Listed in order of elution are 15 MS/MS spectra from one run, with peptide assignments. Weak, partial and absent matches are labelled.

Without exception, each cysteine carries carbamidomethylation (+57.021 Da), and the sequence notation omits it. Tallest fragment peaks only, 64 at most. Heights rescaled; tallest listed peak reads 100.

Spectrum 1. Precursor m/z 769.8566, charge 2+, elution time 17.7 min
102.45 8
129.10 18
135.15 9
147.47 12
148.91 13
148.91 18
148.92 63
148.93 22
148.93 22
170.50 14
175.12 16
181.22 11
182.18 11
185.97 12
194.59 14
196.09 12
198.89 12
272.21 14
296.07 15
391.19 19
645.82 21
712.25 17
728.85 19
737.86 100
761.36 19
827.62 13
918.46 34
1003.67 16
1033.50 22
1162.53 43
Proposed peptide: M[Oxidation]TKEN[Deamidated]GNKLDSER (secure)
Ion assignments:
ion	m/z
y1	175.12
y3	391.19
y8	918.46
y10	1162.53
y11++	645.82
b9	1033.50
parent-CH4SO++	737.86

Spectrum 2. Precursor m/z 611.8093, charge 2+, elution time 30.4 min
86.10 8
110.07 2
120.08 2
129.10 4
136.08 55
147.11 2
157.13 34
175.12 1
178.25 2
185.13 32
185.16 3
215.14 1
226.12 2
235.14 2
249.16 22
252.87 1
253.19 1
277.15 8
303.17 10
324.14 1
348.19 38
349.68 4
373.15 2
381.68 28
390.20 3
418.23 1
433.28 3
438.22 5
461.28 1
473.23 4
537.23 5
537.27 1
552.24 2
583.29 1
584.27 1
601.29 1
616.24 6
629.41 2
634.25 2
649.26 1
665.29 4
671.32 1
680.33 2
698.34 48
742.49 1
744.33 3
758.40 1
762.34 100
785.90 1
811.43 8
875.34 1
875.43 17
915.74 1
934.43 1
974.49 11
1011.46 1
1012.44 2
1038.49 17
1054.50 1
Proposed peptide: AIYLPQM[Oxidation]GGEK (secure)
Ion assignments:
ion	m/z
y1	147.11
y4	390.20
y5	537.23
y6	665.29
y7	762.34
y7++	381.68
y8	875.43
y8++	438.22
y9	1038.49
b2	185.13
b3	348.19
b4	461.28
y1-H2O	129.10
y5-CH4SO	473.23
y6-CH4SO	601.29
y6-H2O++	324.14
y7-CH4SO	698.34
y7-H2O	744.33
y7-CH4SO++	349.68
y8-CH4SO	811.43
y9-CH4SO	974.49
a2	157.13
a4	433.28
internal PQ	226.12
internal IY-CO	249.16
internal IY	277.15
internal PQM[Oxidation]	373.15
internal PQM[Oxidation]GGE	616.24
immonium L/I	86.10
immonium Y	136.08

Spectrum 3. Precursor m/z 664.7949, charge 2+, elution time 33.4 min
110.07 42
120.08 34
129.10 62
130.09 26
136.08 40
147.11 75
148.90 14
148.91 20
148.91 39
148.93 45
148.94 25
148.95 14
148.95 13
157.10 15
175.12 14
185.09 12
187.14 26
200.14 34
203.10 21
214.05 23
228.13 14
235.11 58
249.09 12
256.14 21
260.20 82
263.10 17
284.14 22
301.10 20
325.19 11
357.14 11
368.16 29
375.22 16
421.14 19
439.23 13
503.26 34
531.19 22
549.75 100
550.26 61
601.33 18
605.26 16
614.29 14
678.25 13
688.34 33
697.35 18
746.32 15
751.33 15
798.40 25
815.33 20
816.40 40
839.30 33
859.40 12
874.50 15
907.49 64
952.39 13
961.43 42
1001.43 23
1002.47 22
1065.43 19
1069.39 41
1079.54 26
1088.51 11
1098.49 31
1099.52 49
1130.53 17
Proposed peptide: TEHM[Dioxidation]FFEDLK (probable)
Ion assignments:
ion	m/z
y1	147.11
y2	260.20
y3	375.22
y6	798.40
y7	961.43
y8	1098.49
y8++	549.75
b3	368.16
b4	531.19
b5	678.25
b8	1069.39
y1-H2O	129.10
y1-NH3	130.09
y9-H2O++	605.26
a2	203.10
immonium H	110.07
immonium F	120.08

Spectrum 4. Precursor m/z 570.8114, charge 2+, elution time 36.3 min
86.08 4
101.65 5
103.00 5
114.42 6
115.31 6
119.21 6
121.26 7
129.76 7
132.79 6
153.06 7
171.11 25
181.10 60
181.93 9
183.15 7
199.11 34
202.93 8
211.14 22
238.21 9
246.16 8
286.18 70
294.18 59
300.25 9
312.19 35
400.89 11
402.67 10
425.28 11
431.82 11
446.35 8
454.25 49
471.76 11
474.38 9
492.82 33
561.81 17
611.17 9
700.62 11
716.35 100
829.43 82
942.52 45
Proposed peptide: [Delta:H(2)C(2)]-ATLIFDHAAR (favoured)
Ion assignments:
ion	m/z
y2	246.16
y4	454.25
y6	716.35
y7	829.43
y8	942.52
y8++	471.76
b2	199.11
b3	312.19
b4	425.28
b2-H2O	181.10
b3-H2O	294.18
a2	171.11
parent-H2O++	561.81

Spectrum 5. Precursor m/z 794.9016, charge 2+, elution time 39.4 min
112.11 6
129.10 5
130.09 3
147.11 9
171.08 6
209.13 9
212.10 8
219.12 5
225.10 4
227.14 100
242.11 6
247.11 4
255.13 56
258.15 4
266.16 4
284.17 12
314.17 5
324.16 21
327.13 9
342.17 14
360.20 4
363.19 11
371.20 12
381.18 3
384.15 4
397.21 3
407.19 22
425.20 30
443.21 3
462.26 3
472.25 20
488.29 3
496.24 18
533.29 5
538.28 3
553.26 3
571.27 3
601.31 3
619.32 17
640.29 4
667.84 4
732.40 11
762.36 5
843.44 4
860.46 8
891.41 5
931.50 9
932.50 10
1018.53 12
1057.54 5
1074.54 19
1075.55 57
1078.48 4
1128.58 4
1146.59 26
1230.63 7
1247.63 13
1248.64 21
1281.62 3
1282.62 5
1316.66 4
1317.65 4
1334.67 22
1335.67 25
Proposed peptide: [Delta:H(2)C(2)]-DLSTAGSAQLFTSHK (probable)
Ion assignments:
ion	m/z
y1	147.11
y2	284.17
y3	371.20
y4	472.25
y5	619.32
y6	732.40
y7	860.46
y8	931.50
y9	1018.53
y10	1075.55
y10++	538.28
y11	1146.59
y12	1247.63
y13	1334.67
y13++	667.84
b2	255.13
b3	342.17
b4	443.21
b6	571.27
y1-H2O	129.10
y1-NH3	130.09
y2-H2O	266.16
y5-H2O	601.31
y7-NH3	843.44
y10-H2O	1057.54
y11-H2O	1128.58
y13-H2O	1316.66
b3-H2O	324.16
b4-H2O	425.20
b5-H2O	496.24
b6-H2O	553.26
b7-H2O	640.29
a2	227.14
a3	314.17
internal SH	225.10
y8 isotope	932.50
y13-H2O isotope	1317.65
y13 isotope	1335.67

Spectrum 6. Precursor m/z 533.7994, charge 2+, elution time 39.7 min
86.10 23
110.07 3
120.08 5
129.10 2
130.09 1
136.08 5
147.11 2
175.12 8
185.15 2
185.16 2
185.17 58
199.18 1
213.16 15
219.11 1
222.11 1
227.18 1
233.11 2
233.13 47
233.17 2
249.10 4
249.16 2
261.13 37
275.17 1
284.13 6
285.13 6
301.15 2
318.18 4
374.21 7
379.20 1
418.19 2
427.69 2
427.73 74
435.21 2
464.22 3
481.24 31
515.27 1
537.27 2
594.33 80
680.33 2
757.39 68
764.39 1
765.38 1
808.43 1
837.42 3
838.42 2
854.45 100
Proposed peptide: LVPYIYE[Methyl]R (probable)
Ion assignments:
ion	m/z
y1	175.12
y2	318.18
y3	481.24
y4	594.33
y5	757.39
y5++	379.20
y6	854.45
y6++	427.73
b2	213.16
y2-NH3	301.15
y3-NH3	464.22
y6-NH3	837.42
a2	185.17
internal PY-CO	233.13
internal PY	261.13
internal PYI	374.21
internal PYIY	537.27
internal PYIYE[Methyl]	680.33
immonium L/I	86.10
immonium Y	136.08

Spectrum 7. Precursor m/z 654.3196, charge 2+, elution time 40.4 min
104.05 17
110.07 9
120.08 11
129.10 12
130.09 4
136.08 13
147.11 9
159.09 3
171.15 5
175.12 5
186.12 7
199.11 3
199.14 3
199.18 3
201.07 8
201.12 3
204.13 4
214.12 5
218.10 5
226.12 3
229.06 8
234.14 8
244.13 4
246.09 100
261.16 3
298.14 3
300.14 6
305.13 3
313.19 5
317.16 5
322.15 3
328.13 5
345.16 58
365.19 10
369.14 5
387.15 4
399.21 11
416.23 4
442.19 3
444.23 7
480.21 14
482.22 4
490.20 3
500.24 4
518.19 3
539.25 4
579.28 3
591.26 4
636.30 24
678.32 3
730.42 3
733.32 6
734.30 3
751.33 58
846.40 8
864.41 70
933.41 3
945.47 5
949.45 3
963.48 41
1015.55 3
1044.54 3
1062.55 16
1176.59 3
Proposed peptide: MNVVLN[Deamidated]GVDMSK (secure)
Ion assignments:
ion	m/z
y1	147.11
y2	234.14
y3	365.19
y4	480.21
y5	579.28
y6	636.30
y7	751.33
y8	864.41
y9	963.48
y10	1062.55
y11	1176.59
b2	246.09
b3	345.16
b4	444.23
y1-H2O	129.10
y1-NH3	130.09
y7-H2O	733.32
y7-NH3	734.30
y8-H2O	846.40
y9-H2O	945.47
y10-H2O	1044.54
b2-NH3	229.06
b3-NH3	328.13
a2	218.10
a3	317.16
a4	416.23
internal VV-CO	171.15
internal NV-CO	186.12
internal VV	199.14
internal NV	214.12
internal NVV	313.19
internal N[Deamidated]GVD	387.15
immonium M	104.05

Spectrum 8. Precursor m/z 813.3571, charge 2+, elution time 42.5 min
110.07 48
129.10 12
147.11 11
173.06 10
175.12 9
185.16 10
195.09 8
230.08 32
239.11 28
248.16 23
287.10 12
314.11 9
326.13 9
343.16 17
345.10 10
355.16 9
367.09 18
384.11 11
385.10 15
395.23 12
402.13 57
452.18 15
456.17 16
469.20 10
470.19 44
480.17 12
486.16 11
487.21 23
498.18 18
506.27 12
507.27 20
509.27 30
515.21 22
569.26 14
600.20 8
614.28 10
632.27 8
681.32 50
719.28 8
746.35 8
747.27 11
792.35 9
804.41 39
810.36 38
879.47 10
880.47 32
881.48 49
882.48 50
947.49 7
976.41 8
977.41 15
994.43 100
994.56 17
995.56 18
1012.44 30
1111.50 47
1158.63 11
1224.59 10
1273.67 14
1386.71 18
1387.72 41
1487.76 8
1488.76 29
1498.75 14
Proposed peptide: GDNDLVW[Oxidation]EGDNFTK (probable)
Ion assignments:
ion	m/z
y1	147.11
y2	248.16
y3	395.23
y4	509.27
y6	681.32
y7	810.36
y8	1012.44
y9	1111.50
y10	1224.59
b2	173.06
b3	287.10
b4	402.13
b5	515.21
b6	614.28
y1-H2O	129.10
y7-H2O	792.35
y8-H2O	994.43
b4-H2O	384.11
b4-NH3	385.10
b5-NH3	498.18
a5	487.21
internal NDL	343.16
internal DND	345.10

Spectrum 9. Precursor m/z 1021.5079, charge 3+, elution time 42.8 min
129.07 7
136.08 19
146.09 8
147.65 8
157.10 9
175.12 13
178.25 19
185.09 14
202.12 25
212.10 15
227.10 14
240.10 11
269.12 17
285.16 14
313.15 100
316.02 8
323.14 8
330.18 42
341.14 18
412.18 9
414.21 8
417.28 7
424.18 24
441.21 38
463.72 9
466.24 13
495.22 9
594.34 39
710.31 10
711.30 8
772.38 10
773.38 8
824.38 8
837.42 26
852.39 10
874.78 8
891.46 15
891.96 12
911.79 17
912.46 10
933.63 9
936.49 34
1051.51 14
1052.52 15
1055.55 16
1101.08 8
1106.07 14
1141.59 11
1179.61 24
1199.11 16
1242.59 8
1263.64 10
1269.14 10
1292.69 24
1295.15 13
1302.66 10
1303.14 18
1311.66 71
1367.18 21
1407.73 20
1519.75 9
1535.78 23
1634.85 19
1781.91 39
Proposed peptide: [Delta:H(2)C(2)]-TGQQPENATNTIFVQDIKDVQDKYQR (probable)
Ion assignments:
ion	m/z
y1	175.12
y3	466.24
y4	594.34
y6	837.42
y7	936.49
y8	1051.51
y9	1179.61
y10	1292.69
y11	1407.73
y12	1535.78
y13	1634.85
y14	1781.91
y14++	891.46
y17++	1055.55
y18++	1106.07
y19++	1141.59
y22++	1311.66
b2	185.09
b3	313.15
b4	441.21
b8	852.39
y22-H2O++	1302.66
y22-NH3++	1303.14
y23-NH3++	1367.18
b4-NH3	424.18
a2	157.10
a3	285.16
internal PE	227.10
internal PEN-H2O	323.14
internal PEN	341.14
internal PENA	412.18
immonium Y	136.08

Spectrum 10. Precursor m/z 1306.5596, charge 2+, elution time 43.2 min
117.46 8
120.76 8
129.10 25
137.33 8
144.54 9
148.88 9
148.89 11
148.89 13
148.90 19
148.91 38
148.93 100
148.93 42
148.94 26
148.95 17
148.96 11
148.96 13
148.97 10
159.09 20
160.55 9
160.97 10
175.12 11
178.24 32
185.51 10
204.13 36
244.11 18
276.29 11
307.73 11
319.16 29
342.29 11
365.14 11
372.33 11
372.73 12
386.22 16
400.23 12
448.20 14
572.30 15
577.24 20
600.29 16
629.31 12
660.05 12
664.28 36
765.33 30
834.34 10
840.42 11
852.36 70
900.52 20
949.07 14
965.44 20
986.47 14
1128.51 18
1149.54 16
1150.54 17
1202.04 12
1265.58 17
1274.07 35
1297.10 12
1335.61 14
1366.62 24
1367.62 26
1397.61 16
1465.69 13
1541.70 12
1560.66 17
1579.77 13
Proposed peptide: WGLGWKEEYGEM[Oxidation]YLSTSEEDGK as its M+2 isotope (probable)
Ion assignments:
ion	m/z
y2	204.13
y3	319.16
y4	448.20
y5	577.24
y6	664.28
y7	765.33
y8	852.36
y9	965.44
y10	1128.51
b2	244.11
b5	600.29
b8	986.47
b9	1149.54
b11	1335.61
y1-H2O	129.10
y8-H2O	834.34
y13-CH4SO	1397.61
y14-CH4SO	1560.66
a5	572.30
immonium W	159.09
b9 isotope	1150.54

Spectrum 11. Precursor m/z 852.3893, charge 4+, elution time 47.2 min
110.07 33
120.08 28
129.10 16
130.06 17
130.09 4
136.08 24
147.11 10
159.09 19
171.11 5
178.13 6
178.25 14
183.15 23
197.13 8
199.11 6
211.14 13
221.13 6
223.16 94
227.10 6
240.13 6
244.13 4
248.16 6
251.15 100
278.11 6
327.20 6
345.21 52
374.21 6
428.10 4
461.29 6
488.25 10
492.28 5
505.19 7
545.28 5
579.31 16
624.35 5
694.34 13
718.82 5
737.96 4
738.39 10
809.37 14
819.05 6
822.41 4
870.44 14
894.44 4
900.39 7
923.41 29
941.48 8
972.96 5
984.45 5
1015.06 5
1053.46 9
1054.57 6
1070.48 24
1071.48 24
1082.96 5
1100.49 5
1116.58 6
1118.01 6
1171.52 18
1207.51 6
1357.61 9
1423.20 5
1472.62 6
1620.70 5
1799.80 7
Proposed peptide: HLPIYNM[Oxidation]DKDNDKTTFDWIFN[Deamidated]DDGFPTK as its M+2 isotope (uncertain); or HLPIYNM[Oxidation]DKDN[Deamidated]DKTTFDWIFNDDGFPTK as its M+2 isotope (outside chance); or HLPIYNMDKDNDKTTFDW[Oxidation]IFNDDGFPTK as its M+3 isotope (outside chance)
Ion assignments (top candidate):
ion	m/z
y1	147.11
y2	248.16
y3	345.21
y4	492.28
b2	251.15
b4	461.29
b5	624.35
b6	738.39
b11	1357.61
y1-H2O	129.10
y1-NH3	130.09
y3-H2O	327.20
b27-H2O++	1620.70
a2	223.16
internal PT-CO	171.11
internal LP-CO	183.15
internal PT	199.11
internal LP	211.14
internal DK	244.13
internal YN	278.11
internal PIY	374.21
internal PIYN	488.25
immonium H	110.07
immonium F	120.08
immonium Y	136.08
immonium W	159.09

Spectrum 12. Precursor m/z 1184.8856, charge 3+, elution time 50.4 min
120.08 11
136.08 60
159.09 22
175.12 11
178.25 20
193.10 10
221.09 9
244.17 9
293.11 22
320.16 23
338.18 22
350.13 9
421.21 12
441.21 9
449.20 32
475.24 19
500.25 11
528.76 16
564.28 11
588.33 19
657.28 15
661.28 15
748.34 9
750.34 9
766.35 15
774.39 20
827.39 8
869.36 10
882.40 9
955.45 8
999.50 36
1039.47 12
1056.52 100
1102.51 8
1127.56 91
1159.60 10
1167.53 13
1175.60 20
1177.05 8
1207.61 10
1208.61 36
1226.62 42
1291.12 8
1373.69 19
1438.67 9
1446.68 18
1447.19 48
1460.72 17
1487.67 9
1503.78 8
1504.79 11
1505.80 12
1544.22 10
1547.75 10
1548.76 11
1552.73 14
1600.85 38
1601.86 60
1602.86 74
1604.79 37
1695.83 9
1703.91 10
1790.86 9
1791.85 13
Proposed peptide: VGYEPDPSQQTN[Deamidated]GIQFWGSSFVAGPQGELHYR (favoured)
Ion assignments:
ion	m/z
y1	175.12
y2	338.18
y3	475.24
y4	588.33
y6	774.39
y8	999.50
y8++	500.25
y9	1056.52
y9++	528.76
y10	1127.56
y10++	564.28
y11	1226.62
y12	1373.69
y13	1460.72
y14	1547.75
y15	1604.79
y16	1790.86
y26++	1446.68
y28++	1552.73
b3	320.16
b4	449.20
b6	661.28
b14	1487.67
y11-H2O	1208.61
y28-NH3++	1544.22
a4	421.21
internal GY-CO	193.10
internal GY	221.09
internal YE	293.11
internal GYE	350.13
internal PSQQ	441.21
internal PSQQTN[Deamidated]	657.28
immonium F	120.08
immonium Y	136.08
immonium W	159.09
y26++ isotope	1447.19
y14 isotope	1548.76
y16 isotope	1791.85

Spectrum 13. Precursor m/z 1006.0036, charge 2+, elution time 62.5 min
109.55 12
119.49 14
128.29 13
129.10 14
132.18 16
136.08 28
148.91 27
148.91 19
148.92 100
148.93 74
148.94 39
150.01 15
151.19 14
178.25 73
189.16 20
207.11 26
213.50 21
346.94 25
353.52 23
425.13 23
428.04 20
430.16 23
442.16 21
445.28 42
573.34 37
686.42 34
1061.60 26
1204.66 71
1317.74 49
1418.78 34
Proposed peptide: YADNETLE[Methyl]DFILQAGGLK (uncertain)
Ion assignments:
ion	m/z
y5	445.28
y6	573.34
y7	686.42
y10	1061.60
y11	1204.66
y12	1317.74
y13	1418.78
y1-H2O	129.10
a2	207.11
internal ADNE	430.16
immonium Y	136.08

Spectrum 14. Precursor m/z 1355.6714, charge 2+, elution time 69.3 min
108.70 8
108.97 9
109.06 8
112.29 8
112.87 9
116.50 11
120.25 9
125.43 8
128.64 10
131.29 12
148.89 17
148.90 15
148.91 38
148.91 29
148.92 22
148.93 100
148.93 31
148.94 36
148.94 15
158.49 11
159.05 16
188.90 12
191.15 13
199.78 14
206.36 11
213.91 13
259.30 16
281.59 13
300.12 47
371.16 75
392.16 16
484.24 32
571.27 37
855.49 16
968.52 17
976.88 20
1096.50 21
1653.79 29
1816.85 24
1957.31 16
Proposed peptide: [Delta:H(2)C(2)]-SADAISPLIYPDLMNDNGFATALFK (uncertain)
Ion assignments:
ion	m/z
y9	968.52
y15	1653.79
y16	1816.85
b3	300.12
b4	371.16
b5	484.24
b6	571.27

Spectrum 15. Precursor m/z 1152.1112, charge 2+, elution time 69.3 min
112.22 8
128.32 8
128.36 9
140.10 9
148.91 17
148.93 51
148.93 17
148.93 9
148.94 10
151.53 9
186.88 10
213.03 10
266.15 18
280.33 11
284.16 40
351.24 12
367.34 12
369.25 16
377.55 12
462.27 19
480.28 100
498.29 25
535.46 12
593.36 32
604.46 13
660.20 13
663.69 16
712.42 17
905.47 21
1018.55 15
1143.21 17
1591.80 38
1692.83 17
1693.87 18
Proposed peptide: [Delta:H(2)C(2)]-VGTLTLTPDFVDITAEWSIAK (uncertain)
Ion assignments:
ion	m/z
y8	905.47
y9	1018.55
y14	1591.80
y15	1692.83
b3	284.16
b5	498.29
b7	712.42
b3-H2O	266.15
b5-H2O	480.28
b6-H2O	593.36

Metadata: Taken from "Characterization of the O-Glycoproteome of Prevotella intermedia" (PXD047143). The analysed material came from Prevotella intermedia ATCC 25611 = DSM 20706. Conditions of this sample: strain: ATCC 25611. The proteins underwent trypsin digestion. Mass spectrometer used: Orbitrap Fusion Lumos.